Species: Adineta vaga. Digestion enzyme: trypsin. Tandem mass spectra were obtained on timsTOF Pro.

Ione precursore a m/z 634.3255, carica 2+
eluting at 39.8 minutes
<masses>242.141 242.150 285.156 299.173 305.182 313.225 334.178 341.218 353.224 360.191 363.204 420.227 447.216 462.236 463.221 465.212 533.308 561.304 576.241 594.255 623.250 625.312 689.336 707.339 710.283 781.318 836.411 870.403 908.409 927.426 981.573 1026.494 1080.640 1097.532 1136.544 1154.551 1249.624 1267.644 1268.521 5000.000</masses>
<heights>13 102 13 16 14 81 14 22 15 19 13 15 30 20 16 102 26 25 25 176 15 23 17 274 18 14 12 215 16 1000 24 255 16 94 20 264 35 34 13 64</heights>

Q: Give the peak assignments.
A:
242.150 b3
285.156 internal GAVG
305.182 y3
313.225 a4
334.178 internal GYL
341.218 b4
463.221 internal GYLE
465.212 y4
533.308 a6
561.304 b6
576.241 y5-H2O
594.255 y5
625.312 precursor-H2O²⁺
689.336 y6-H2O
707.339 y6
870.403 y7
927.426 y8
1026.494 y9
1097.532 y10
1136.544 y11-H2O
1154.551 y11
1267.644 precursor

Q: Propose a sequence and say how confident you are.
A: IGAVGYLEC(cam)SAK
ID confidence: 99%

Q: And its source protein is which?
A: Uncharacterized protein (EDS130_LOCUS1343, A0A813NAT9, Adineta ricciae), residues 190 to 201; the same sequence is also encoded elsewhere (other genes: 9).

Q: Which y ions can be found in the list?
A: y3, y4, y5, y6, y7, y8, y9, y10 and y11.

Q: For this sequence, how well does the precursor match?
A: Theoretical m/z = 634.3212, thus error = +6.8 ppm.

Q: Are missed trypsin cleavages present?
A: No site was missed.